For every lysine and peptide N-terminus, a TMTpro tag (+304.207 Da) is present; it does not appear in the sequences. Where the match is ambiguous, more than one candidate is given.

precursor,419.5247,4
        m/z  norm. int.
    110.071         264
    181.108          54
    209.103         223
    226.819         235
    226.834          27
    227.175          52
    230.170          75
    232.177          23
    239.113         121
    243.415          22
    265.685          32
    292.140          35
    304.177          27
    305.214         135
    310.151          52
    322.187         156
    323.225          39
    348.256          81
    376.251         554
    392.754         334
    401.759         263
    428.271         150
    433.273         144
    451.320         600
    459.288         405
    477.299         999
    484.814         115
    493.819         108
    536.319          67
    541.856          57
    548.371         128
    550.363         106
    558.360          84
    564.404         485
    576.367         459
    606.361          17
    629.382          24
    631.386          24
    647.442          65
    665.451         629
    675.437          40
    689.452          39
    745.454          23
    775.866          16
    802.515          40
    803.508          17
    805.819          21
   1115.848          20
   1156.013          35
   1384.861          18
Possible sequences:
- ATVILAHTIK	99%
Mods: only the fixed ones
Molecular formula: C65[13C]14H137N15[15N]4O19
Calculated mass: 1674.0689 Da
Bond coverage: 8 of 9
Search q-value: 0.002
Neutral mass: 1674.070 Da
Stretches of unproven order: L5-A6
Marked peaks:
ion	m/z
immonium H	110.07
internal-AH-CO	181.11
internal-AH	209.10
internal-IL	227.18
internal-HT	239.11
internal-AHT-H2O	292.14
intact tag	305.21
internal-AHT	310.15
internal-LAH	322.19
a1+	348.26
b1+	376.25
y4-H2O++	392.75
y4++	401.76
y5-H2O++	428.27
y1+	451.32
b2-H2O+	459.29
b2+	477.30
y6-H2O++	484.81
y6++	493.82
a3+	548.37
y7++	550.36
b3-H2O+	558.36
y2+	564.40
b3+	576.37
y3-H2O+	647.44
y3+	665.45
b4+	689.45
y4+	802.52

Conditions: Proteolysis was carried out with trypsin. Acquisition instrument: Orbitrap Fusion Lumos.